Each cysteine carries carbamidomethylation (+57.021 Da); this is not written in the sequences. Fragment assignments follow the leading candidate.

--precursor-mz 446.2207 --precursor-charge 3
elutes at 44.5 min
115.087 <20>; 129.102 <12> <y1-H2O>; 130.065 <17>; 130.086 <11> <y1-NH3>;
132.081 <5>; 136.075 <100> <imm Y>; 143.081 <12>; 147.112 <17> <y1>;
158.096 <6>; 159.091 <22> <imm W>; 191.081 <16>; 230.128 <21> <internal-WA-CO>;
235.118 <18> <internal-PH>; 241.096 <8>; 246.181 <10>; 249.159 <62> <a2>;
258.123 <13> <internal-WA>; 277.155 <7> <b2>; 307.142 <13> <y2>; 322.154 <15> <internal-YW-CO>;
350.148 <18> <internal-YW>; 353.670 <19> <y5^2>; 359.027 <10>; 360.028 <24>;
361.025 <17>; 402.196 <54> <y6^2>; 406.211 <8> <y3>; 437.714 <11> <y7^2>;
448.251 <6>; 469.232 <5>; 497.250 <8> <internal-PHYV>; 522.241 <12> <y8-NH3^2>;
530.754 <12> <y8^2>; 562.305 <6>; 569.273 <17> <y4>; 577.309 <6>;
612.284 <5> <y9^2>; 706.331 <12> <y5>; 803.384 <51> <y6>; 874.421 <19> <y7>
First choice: LYWAPHYVCK (0.99)
Elemental formula: C65H89N15O14S; Share of listed intensity explained: 77%; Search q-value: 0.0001; Precursor neutral mass: 1335.640 Da

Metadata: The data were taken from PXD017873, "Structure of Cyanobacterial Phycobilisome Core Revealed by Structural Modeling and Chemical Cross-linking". Taxonomy: Synechocystis sp. PCC 6803 substr. GT-S. The study aims to model the structure of the cyanobacterial phycobilisome core and its coupling to the photosystems. Isolated phycobilisome core preparations were cross-linked with an isotope-coded cross-linker, and the cross-links were identified by mass spectrometry. The cross-link restraints were combined with homology modeling. Experimental condition: treatment: BS3 chemical cross-linking. The peptides result from digestion with trypsin. Acquired on Q Exactive HF.